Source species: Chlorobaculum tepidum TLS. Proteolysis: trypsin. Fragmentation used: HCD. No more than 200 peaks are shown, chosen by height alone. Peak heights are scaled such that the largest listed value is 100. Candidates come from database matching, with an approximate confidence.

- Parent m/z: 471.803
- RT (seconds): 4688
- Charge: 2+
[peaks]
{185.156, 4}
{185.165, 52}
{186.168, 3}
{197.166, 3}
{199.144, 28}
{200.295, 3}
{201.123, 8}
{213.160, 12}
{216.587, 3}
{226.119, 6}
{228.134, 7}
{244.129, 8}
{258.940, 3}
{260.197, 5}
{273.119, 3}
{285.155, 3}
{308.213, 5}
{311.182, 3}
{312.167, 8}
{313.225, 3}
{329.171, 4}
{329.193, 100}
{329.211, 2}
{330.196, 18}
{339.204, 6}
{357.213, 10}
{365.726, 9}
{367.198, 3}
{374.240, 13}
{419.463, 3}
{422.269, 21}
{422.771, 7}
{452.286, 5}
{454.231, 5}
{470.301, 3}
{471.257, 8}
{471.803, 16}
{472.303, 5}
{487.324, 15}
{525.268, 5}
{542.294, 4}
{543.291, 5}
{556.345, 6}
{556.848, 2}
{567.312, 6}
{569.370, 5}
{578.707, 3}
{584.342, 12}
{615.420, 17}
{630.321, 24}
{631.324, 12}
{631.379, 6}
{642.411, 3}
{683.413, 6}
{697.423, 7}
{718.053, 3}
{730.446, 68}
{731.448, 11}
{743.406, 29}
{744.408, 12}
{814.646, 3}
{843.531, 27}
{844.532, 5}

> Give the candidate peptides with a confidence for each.
VLDKLNIK (confident)

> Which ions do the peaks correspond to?
730.446 y6; 185.165 a2; 843.531 y7; 422.269 y7++; 615.420 y5; 471.803 precursor++; 487.324 y4; 374.240 y3; 213.160 b2; 731.448 y6 iso1; 357.213 y3-NH3; 365.726 y6++; 471.257 int DKLN; 244.129 int DK; 422.771 y7++ iso1; 228.134 int LN; 683.413 b6; 260.197 y2; 844.532 y7 iso1; 308.213 y5++; 472.303 precursor++ iso1; 569.370 b5; 186.168 a2 iso1; 470.301 int LDKL
Probably co-isolated: VVISVDPGR/2 at m/z 471.27, with 199.144 b2; 329.193 y3; 543.291 y5; 630.321 y6; 743.406 y7